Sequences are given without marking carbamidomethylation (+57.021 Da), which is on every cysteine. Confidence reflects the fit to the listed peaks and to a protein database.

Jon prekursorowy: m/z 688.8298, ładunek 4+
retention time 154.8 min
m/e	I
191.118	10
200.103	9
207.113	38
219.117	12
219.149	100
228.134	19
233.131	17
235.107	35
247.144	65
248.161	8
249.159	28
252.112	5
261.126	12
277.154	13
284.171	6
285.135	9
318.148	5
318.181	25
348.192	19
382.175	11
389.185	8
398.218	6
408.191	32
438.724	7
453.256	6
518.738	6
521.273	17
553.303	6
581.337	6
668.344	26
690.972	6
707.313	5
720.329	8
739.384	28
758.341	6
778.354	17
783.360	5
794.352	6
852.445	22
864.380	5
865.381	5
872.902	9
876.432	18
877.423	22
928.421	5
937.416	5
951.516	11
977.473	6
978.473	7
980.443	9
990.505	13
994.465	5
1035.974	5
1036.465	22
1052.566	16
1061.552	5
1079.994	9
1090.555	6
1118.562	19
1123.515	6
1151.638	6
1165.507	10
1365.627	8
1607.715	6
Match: VFAYIAQSQHNQSLECHAFLCTK
Probability: 99%
Modified residues: only the fixed ones | Calculated mass: 2751.2897 Da | Matched intensity: 65% | Backbone bonds with an ion: 15 of 22 | Organism: Homo sapiens | Observed mass: 2751.290 Da | Residues the ladder does not order: V1-F2, Y4-I5, A6-Q7, S8-Q9, N11-Q12, S13-L14, T22-K23
Assigned peaks:
a2 219.15
b2 247.14
internal AY-CO 207.11
internal AY 235.11
y3 408.19
y6 739.38
internal YI-CO 249.16
y5 668.34
b3 318.18
y8 1036.47
internal AYI 348.19
y7 876.43
y4 521.27
internal YI 277.15
b9-H2O 990.51
internal FAY 382.18
y9 1165.51
y18^2 1079.99
y14^2 872.90
internal AQ 200.10
y16^2 980.44
y2 248.16
y11 1365.63
y18^3 720.33
y7^2 438.72
y13 1607.72
y8^2 518.74
y15-NH3^2 928.42
y14-NH3^2 864.38

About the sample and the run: The analysed material came from Homo sapiens. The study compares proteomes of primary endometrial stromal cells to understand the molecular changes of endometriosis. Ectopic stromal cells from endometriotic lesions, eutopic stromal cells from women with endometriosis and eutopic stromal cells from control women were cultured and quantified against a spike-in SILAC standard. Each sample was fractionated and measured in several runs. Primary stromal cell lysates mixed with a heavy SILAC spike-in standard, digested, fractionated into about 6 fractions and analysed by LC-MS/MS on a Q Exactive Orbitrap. Digestion of the proteins employed trypsin. How were the ions fragmented? By HCD.